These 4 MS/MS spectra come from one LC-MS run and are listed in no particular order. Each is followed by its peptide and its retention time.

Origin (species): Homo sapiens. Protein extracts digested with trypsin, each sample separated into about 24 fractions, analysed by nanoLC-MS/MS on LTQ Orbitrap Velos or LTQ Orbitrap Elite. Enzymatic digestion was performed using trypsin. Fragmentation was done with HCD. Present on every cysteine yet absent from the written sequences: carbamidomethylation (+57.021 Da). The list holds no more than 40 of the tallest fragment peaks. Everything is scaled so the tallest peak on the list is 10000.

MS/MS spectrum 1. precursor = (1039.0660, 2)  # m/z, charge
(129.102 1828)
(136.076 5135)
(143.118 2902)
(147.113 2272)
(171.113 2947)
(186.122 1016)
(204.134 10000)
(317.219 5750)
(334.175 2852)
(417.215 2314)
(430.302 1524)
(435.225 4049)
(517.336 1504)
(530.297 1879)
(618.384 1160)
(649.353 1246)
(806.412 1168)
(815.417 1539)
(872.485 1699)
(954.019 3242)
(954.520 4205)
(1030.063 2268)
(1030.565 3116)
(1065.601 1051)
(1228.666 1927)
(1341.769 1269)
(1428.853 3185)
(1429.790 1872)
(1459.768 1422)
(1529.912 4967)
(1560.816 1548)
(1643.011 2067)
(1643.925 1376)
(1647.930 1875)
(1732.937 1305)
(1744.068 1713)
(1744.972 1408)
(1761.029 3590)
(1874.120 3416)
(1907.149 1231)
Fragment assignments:
y1+ 147.11
y2+ 204.13
y3+ 317.22
y4+ 430.30
y5+ 517.34
y6+ 618.38
y9+ 1065.60
y10+ 1228.67
y11+ 1341.77
y15++ 872.49
y16++ 954.02
b2+ 171.11
b3+ 334.18
b4+ 435.23
b6+ 649.35
b12+ 1459.77
b13+ 1560.82
y1-H2O+ 129.10
y2-H2O+ 186.12
b4-H2O+ 417.22
b5-H2O+ 530.30
b14-H2O++ 815.42
a2+ 143.12
p-H2O++ 1030.06
p-NH3++ 1030.57
immonium Y 136.08
y16++ M+1 954.52
Proposed sequence: AVYTLTSLYRQYTSLLGK
How sure: near certain
RT: 56.9 min

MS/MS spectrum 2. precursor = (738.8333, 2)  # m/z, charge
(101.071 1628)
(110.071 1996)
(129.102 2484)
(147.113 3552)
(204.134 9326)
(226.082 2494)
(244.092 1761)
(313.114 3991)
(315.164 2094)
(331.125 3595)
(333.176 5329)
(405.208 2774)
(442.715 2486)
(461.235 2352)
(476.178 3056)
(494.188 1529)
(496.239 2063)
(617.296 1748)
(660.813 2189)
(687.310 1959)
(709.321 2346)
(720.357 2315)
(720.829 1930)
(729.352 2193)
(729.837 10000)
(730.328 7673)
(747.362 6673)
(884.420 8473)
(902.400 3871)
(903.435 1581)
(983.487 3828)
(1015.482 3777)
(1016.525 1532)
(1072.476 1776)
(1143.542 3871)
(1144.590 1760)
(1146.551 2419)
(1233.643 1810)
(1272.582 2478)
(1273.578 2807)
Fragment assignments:
y1+ 147.11
y2+ 204.13
y4+ 405.21
y8+ 747.36
y9+ 884.42
y9++ 442.72
y10+ 983.49
y11+ 1146.55
y12++ 617.30
y13++ 660.81
b2+ 244.09
b3+ 331.13
b4+ 494.19
b10+ 1072.48
y1-H2O+ 129.10
y8-H2O+ 729.35
b2-H2O+ 226.08
b3-H2O+ 313.11
b4-H2O+ 476.18
p-H2O++ 729.84
immonium H 110.07
Proposed sequence: [Acetyl]-NSSYVHGGLDSNGK
How sure: very likely
RT: 20.9 min

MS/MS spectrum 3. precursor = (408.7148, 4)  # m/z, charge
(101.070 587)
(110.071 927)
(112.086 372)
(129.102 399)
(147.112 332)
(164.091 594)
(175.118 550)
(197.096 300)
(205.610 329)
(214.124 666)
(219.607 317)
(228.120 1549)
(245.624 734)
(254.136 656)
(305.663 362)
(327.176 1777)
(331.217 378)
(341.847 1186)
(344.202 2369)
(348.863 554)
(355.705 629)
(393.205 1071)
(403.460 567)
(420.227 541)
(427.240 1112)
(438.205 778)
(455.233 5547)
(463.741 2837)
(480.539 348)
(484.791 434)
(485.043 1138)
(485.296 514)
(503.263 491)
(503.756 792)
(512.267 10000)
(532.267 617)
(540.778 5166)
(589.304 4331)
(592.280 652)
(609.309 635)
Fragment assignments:
y1+ 175.12
y2+ 331.22
y5++ 355.71
y6++ 420.23
y7++ 463.74
y8++ 512.27
y8+++ 341.85
y9++ 540.78
y10++ 589.30
y10+++ 393.21
b2+ 327.18
b2++ 164.09
b3+ 455.23
b3++ 228.12
b5+ 609.31
y8-H2O++ 503.26
y8-NH3++ 503.76
y9-NH3++ 532.27
b3-NH3+ 438.21
b3-NH3++ 219.61
b5-NH3+ 592.28
a3+ 427.24
immonium Q 101.07
immonium H 110.07
immonium R-NH3 112.09
Proposed sequence: [Acetyl]-RQQPGPSEHIERR
How sure: near certain
RT: 12.4 min

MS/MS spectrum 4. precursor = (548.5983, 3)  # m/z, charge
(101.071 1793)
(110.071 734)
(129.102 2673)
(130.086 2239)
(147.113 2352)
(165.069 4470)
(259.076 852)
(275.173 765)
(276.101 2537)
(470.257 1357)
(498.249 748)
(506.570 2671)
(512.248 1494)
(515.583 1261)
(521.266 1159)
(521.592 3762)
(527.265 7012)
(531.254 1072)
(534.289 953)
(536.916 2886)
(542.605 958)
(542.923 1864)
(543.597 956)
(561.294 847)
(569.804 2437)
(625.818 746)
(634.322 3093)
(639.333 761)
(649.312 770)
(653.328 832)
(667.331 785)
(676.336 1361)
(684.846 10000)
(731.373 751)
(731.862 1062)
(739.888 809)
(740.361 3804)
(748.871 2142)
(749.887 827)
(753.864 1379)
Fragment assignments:
y1+ 147.11
y2+ 275.17
y7++ 470.26
y8++ 534.29
y9++ 569.80
y10++ 634.32
y11++ 684.85
y12++ 748.87
b2+ 276.10
y1-H2O+ 129.10
y1-NH3+ 130.09
y9-NH3++ 561.29
y10-NH3++ 625.82
y11-NH3++ 676.34
y12-NH3++ 740.36
b2-NH3+ 259.08
p-CH4SO+++ 527.27
p-H2O+++ 542.61
p-NH3+++ 542.92
immonium Q 101.07
immonium H 110.07
Proposed sequence: M[Oxidation]QTEAQHERELQK
How sure: near certain
RT: 10.3 min